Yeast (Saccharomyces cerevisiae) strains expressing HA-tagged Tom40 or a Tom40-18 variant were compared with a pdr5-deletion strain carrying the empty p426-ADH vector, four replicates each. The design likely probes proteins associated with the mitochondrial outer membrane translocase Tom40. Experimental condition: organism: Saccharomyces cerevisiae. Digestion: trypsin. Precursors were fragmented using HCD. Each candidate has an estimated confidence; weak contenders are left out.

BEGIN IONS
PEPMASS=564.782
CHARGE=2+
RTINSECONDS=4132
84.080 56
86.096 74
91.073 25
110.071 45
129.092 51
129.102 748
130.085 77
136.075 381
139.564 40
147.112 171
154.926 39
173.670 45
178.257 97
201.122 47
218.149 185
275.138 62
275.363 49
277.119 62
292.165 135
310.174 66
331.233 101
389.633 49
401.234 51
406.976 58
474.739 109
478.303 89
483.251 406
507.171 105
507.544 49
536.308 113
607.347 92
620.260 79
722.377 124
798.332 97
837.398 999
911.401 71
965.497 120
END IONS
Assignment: YKDDEFLAK, near certain, 99%
Formula: C52H77N11O17 | Calculated mass: 1127.5499 Da | Termini: one end was not made by the enzyme | Order taken from the database: none
Fragment annotation: y7 at 837.398 | y1-H2O at 129.102 | y8^2+ at 483.251 | imm(Y) at 136.075 | y2 at 218.149 | y1 at 147.112 | b2 at 292.165 | y6 at 722.377 | y8 at 965.497 | y8-NH3^2+ at 474.739 | int. DDEF at 507.171 | y3 at 331.233 | b6 at 798.332 | y5 at 607.347 | y4 at 478.303 | y1-NH3 at 130.085 | imm(L/I) at 86.096 | int. EF at 277.119 | b2-NH3 at 275.138 | imm(K-NH3) at 84.080 | y2-NH3 at 201.122